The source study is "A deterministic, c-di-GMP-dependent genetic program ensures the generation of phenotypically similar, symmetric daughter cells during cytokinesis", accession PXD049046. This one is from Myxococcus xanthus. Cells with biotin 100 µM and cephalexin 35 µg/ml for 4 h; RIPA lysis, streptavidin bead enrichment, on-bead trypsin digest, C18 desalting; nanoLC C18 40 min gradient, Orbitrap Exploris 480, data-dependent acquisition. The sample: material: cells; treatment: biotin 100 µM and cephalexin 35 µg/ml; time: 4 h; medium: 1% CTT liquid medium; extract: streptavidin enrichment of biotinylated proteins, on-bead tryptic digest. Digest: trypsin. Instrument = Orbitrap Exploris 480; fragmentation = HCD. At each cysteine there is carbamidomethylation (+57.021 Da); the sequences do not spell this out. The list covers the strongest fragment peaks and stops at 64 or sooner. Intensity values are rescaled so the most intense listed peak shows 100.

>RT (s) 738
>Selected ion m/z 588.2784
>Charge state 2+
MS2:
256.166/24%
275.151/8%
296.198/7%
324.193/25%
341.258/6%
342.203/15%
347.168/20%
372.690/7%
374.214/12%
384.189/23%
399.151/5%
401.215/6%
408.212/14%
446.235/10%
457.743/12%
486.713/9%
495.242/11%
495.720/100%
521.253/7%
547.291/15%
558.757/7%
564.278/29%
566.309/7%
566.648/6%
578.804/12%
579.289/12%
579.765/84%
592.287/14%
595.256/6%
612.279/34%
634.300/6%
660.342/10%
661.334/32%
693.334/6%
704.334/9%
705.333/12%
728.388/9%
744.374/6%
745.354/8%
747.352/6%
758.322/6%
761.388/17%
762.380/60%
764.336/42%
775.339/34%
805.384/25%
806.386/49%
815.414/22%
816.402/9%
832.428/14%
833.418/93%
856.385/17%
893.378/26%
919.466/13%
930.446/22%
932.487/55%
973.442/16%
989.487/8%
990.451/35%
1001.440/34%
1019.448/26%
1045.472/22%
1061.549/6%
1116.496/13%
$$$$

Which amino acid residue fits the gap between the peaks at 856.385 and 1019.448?
They sit 163.063 apart, and that matches tyrosine (Y) (residue mass 163.063).

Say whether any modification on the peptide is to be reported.
None to report.

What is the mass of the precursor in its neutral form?
Mass (neutral) 1174.542 Da, computed as (m/z − 1.00728) × 2.

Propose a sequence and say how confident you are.
RYYEYPER 0.99

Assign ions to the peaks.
{"y3": 401.215, "y4": 564.278, "y5^2+": 347.168, "y6": 856.385, "y7": 1019.448, "b4": 612.279, "b5": 775.339, "b7": 1001.440, "y3-NH3": 384.189, "b4-NH3": 595.256, "b5-NH3": 758.322, "a5": 747.352, "a7": 973.442, "precursor-NH3^2+": 579.765}
Apparently also in the isolation window: ELVATNTVNGR, 2+, precursor 587.31. Ions: b3 342.203, y6 660.342, y7 761.388, y8 832.428